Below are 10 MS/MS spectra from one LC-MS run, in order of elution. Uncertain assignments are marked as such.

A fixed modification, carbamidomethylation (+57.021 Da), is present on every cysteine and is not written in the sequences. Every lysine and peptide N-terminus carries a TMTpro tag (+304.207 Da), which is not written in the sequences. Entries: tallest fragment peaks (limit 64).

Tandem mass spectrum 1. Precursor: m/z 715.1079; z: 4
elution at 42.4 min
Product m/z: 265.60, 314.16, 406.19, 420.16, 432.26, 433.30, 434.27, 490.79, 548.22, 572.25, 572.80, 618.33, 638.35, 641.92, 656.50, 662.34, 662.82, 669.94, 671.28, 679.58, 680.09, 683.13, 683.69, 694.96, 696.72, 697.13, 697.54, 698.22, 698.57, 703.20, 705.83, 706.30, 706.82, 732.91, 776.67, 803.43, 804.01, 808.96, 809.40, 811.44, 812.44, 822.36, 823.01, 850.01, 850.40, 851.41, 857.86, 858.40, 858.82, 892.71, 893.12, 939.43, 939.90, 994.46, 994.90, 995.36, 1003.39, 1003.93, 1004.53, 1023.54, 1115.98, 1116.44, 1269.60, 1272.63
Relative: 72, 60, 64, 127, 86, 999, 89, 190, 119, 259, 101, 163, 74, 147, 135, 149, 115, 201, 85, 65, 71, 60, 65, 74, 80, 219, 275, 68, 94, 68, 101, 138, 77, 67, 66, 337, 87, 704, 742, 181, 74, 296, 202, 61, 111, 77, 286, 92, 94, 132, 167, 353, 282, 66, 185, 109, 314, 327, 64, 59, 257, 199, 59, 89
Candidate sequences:
  QPPPQQYAPQQHQPQHQPQQY [0.99]
Modifications: only the fixed ones; Bond coverage: 8 of 20; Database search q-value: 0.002
Peak labels: 420.16 y3-H2O; 433.30 b1; 434.27 b1 13C; 809.40 y20+++; 822.36 y13++; 850.40 b19+++; 857.86 y14++; 893.12 b20+++; 939.43 y15++; 1003.93 y16++; 1115.98 y18++

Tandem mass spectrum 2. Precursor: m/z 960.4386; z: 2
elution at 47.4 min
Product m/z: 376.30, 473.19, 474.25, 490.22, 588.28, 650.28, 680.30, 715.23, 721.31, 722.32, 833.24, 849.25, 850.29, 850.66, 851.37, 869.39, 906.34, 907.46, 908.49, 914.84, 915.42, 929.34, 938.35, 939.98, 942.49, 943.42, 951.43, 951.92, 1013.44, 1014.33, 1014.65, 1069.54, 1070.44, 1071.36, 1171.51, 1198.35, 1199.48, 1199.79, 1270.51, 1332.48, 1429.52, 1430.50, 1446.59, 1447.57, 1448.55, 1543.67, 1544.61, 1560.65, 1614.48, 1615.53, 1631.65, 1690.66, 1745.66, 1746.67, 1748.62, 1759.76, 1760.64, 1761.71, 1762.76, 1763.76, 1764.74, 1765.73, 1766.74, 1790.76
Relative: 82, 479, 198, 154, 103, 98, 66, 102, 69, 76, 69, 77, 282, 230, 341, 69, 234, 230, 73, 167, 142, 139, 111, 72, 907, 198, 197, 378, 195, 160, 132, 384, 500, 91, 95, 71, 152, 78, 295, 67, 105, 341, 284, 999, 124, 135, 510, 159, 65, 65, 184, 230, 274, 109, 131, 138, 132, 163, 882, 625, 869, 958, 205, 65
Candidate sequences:
  ANCAEYGTCDLANR with an M+1 precursor [0.95]
  AN(+0.98)CAEYGTCDLANR [0.05]
The extra dalton could be deamidation or an isotope peak.
Modifications: only the fixed ones; Bond coverage: 10 of 13; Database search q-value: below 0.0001
Peak labels, assuming the first: 376.30 b1; 473.19 y4; 474.25 y4 13C; 490.22 b2; 588.28 y5; 650.28 b3; 715.23 y12++; 721.31 b4; 833.24 b5-NH3; 849.25 y7; 850.29 b5; 906.34 y8; 951.92 precursor-NH3++; 1013.44 b6; 1014.33 b6 13C; 1069.54 y9; 1070.44 b7; 1071.36 b7 13C; 1171.51 b8; 1198.35 y10; 1429.52 y12; 1446.59 b10; 1543.67 y13

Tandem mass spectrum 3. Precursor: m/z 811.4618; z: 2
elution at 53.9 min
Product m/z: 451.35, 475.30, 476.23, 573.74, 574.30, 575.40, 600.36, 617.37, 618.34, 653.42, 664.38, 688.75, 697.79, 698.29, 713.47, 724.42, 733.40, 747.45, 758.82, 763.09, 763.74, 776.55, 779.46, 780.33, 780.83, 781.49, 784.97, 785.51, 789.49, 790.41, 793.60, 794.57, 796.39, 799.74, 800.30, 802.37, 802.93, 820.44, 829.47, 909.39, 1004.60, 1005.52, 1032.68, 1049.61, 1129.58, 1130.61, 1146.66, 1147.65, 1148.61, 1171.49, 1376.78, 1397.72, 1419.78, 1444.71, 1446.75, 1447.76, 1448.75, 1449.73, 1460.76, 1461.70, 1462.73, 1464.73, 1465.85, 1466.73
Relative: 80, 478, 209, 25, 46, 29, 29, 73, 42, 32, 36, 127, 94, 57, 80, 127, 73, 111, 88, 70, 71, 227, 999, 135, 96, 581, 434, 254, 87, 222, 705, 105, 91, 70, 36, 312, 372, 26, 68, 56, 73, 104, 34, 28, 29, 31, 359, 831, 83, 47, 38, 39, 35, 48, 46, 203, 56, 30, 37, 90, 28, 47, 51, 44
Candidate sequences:
  GVRPVFADSAAAR with an M+1 precursor [0.45]
  another sequence or form [0.55]
Peak labels: 475.30 y5; 476.23 y5 13C; 600.36 b3-NH3; 617.37 b3; 785.51 a5; 790.41 y8-H2O; 796.39 b5-NH3; 802.37 precursor-H2O++; 802.93 precursor-NH3++; 1004.60 y10; 1129.58 b8-NH3; 1146.66 b8; 1446.75 b12

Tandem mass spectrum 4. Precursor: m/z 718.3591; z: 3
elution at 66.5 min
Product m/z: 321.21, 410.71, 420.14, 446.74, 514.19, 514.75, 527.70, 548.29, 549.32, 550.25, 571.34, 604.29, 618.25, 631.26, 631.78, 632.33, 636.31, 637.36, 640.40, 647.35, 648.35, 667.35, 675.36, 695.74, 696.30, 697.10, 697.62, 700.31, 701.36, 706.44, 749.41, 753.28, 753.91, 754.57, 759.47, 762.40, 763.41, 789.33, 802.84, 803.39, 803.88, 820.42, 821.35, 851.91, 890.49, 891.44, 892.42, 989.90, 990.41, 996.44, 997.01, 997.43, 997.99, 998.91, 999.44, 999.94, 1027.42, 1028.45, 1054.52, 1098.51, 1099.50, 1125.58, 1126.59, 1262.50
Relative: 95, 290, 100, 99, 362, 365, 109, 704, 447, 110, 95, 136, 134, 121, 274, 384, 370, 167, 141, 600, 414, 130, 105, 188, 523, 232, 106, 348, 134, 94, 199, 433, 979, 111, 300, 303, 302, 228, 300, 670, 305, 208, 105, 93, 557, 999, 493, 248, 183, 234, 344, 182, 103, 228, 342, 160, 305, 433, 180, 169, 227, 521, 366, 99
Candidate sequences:
  DTDLAAYAHQDVPFER with an M+1 precursor [0.95]
Modifications: only the fixed ones; Bond coverage: 13 of 15; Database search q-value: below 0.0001
Peak labels: 420.14 b1; 514.75 y8++; 548.29 y4; 618.25 b3-H2O; 631.26 y10++; 636.31 b3; 637.36 b3 13C; 647.35 y5; 696.30 b10++; 749.41 b4; 753.28 b11++; 762.40 y6; 803.39 b12++; 820.42 b5; 821.35 b5 13C; 851.91 b13++; 890.49 y7; 891.44 b6; 892.42 b6 13C; 989.90 b15++; 1027.42 y8; 1054.52 b7; 1098.51 y9; 1125.58 b8; 1126.59 b8 13C; 1262.50 b9

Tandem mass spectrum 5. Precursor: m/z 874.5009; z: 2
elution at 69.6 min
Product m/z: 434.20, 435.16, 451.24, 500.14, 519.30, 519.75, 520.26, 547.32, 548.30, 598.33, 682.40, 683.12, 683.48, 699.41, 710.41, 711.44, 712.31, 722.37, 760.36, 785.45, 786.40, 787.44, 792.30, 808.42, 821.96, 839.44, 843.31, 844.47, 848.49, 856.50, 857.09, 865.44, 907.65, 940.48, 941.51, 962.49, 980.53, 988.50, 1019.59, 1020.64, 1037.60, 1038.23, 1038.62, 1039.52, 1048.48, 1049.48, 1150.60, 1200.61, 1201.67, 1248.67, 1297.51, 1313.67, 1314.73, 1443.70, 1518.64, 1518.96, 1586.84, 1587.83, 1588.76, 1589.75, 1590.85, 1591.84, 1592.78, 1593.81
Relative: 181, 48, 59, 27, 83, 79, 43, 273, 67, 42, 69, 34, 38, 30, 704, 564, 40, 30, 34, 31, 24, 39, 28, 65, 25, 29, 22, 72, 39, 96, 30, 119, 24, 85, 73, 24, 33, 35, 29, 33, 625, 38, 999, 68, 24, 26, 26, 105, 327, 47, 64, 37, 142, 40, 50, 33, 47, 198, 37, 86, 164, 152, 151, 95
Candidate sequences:
  EIYPPGSTFK with an M+1 precursor [0.99]
Modifications: only the fixed ones; Bond coverage: 8 of 9; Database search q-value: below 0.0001
Peak labels: 434.20 b1; 435.16 b1 13C; 451.24 y1; 519.30 a2; 547.32 b2; 548.30 b2 13C; 598.33 y2; 699.41 y3; 710.41 b3; 786.40 y4; 940.48 y6; 1019.59 y7-H2O; 1037.60 y7; 1048.48 b7; 1200.61 y8; 1313.67 y9

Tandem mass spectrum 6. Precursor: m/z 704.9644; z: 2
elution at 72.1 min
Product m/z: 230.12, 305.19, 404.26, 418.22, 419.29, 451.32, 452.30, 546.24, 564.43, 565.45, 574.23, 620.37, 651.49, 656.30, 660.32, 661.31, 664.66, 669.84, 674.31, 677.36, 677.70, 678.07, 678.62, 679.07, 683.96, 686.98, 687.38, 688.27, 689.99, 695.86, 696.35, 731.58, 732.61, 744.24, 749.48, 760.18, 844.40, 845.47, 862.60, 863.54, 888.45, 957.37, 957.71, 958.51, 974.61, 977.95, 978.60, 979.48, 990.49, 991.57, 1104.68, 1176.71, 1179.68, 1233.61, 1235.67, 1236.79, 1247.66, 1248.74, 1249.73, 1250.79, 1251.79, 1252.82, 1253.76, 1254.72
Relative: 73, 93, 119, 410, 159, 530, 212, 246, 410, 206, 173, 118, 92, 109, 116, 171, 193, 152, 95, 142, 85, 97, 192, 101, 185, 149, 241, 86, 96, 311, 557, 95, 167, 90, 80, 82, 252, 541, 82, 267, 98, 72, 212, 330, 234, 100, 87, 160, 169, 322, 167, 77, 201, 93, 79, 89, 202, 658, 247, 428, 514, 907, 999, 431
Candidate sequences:
  LQNALLK with an M+1 precursor [0.95]
Modifications: only the fixed ones; Bond coverage: 6 of 6; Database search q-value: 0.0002
Peak labels: 418.22 b1; 419.29 b1 13C; 451.32 y1; 452.30 y1 13C; 546.24 b2; 564.43 y2; 565.45 y2 13C; 660.32 b3; 677.36 y3; 695.86 precursor-H2O++; 696.35 precursor-NH3++; 731.58 b4 or y4-NH3; 844.40 b5; 862.60 y5; 957.71 b6; 990.49 y6

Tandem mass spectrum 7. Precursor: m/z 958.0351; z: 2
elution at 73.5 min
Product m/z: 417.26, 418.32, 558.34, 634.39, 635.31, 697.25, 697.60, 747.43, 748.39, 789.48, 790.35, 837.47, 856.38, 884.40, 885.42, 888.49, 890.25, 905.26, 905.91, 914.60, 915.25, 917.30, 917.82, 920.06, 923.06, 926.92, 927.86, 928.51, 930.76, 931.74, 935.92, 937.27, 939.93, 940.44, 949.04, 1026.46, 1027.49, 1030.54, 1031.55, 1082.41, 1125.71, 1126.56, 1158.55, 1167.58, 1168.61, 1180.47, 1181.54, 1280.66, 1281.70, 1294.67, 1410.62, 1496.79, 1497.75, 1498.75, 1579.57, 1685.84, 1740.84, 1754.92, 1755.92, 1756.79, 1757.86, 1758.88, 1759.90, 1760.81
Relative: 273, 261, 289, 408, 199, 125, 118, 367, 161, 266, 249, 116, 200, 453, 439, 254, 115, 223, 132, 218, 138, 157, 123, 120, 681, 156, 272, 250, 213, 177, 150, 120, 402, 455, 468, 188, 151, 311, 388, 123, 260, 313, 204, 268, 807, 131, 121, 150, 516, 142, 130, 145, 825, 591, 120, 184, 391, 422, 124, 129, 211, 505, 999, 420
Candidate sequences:
  LSELHAAVGTVDLER with an M+1 precursor [0.99]
Modifications: only the fixed ones; Bond coverage: 7 of 14; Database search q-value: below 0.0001
Peak labels: 417.26 y3; 418.32 b1; 634.39 b3; 635.31 b3 13C; 747.43 b4; 748.39 b4 13C; 789.48 y7; 884.40 b5; 888.49 y8; 1026.46 b7; 1027.49 b7 13C; 1030.54 y10; 1125.71 b8; 1167.58 y11; 1280.66 y12; 1496.79 y14; 1497.75 b12; 1498.75 b12 13C

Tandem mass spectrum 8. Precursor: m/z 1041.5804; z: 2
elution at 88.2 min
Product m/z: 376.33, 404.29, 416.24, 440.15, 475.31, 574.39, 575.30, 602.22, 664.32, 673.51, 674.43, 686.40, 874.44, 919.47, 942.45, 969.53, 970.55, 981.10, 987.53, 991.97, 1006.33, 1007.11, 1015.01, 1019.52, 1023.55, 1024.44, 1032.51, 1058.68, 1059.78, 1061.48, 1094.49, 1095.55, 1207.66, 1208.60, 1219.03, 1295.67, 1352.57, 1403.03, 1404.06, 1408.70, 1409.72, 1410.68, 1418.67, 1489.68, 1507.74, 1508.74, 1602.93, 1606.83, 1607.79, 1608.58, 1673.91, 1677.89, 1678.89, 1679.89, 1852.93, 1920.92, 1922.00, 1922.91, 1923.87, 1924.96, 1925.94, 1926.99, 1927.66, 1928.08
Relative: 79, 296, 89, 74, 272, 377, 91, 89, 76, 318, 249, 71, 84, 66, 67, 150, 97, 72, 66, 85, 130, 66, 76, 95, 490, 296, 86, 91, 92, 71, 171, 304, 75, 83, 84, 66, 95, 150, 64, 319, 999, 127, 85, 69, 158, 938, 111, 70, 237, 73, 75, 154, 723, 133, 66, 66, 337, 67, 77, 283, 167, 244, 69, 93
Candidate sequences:
  VAVVGGSIAGCAAALAAYR with an M+1 precursor [0.90]
Modifications: only the fixed ones; Bond coverage: 8 of 18; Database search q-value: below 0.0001
Peak labels: 376.33 a1; 404.29 b1; 475.31 b2; 574.39 b3; 664.32 y6; 673.51 b4; 874.44 b7; 969.53 b8-H2O; 970.55 b8-H2O 13C; 987.53 b8; 1023.55 y10; 1024.44 y10 13C; 1058.68 b9; 1094.49 y11; 1207.66 y12; 1408.70 y15; 1489.68 y16-H2O; 1507.74 y16; 1606.83 y17; 1677.89 y18

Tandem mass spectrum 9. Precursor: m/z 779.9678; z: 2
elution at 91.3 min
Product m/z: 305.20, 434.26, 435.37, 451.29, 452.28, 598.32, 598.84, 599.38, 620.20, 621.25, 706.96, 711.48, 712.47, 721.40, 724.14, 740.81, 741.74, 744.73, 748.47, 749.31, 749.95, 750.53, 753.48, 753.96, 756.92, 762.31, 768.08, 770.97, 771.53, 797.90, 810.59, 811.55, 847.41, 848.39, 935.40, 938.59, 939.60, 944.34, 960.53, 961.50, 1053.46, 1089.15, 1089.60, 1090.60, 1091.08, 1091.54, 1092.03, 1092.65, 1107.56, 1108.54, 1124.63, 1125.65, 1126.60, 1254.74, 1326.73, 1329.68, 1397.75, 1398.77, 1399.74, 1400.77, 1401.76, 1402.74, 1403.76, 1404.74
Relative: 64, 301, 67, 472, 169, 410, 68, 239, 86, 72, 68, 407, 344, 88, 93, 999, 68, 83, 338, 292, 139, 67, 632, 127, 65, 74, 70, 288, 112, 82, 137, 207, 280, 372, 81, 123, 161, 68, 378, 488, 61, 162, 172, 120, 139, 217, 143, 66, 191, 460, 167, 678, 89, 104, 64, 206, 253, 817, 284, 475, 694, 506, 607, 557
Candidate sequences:
  EWQVLFK with an M+1 precursor [0.99]
Modifications: only the fixed ones; Bond coverage: 6 of 6; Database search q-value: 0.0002
Peak labels: 434.26 b1; 435.37 b1 13C; 451.29 y1; 452.28 y1 13C; 598.32 y2; 620.20 b2; 711.48 y3; 748.47 b3; 810.59 y4; 847.41 b4; 938.59 y5; 960.53 b5; 1089.60 b6-H2O; 1107.56 b6; 1124.63 y6

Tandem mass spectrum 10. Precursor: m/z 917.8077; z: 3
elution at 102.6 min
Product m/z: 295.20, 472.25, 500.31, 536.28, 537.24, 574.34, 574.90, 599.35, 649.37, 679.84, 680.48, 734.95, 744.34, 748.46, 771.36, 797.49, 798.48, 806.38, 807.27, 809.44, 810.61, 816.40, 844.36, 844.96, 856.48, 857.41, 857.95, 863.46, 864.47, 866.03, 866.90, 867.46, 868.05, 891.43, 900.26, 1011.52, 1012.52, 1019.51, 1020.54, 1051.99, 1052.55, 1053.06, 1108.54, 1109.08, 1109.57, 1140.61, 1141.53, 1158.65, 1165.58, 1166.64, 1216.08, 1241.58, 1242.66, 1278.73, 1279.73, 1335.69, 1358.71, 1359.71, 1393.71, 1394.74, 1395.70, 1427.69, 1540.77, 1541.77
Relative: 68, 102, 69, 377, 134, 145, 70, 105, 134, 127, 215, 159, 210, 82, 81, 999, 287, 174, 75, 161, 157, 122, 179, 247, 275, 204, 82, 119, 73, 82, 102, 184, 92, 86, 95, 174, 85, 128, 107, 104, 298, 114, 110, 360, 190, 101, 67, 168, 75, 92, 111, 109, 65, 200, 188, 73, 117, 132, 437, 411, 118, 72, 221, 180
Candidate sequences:
  LFDEPTSALDPELVGDVLDVM(+15.99)R [0.90]
Modifications: oxidation on M21; Bond coverage: 9 of 21; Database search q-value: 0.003
Peak labels: 536.28 y4; 537.24 y4 13C; 649.37 y5; 679.84 y12++; 748.46 y6; 809.44 b4; 857.95 b13-H2O++; 863.46 y7; 864.47 y7 13C; 866.90 b13++; 1019.51 y9; 1051.99 b17++; 1109.08 b18++; 1158.65 y21-H2O++; 1165.58 b8; 1278.73 b9; 1279.73 b9 13C; 1358.71 y12; 1393.71 b10; 1394.74 b10 13C

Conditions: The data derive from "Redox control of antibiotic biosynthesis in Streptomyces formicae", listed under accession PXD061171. Sample from Streptomyces formicae. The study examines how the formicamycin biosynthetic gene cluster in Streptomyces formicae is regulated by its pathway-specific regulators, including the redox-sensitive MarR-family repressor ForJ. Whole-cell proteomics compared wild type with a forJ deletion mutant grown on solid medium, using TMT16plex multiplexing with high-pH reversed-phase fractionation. The sample: material: whole-cell biomass; medium: SFM agar; time: 5 days growth. Protease used: trypsin. Spectra were acquired by CID fragmentation; the instrument was Orbitrap Eclipse. Fragment m/z values are accurate only to about 0.5.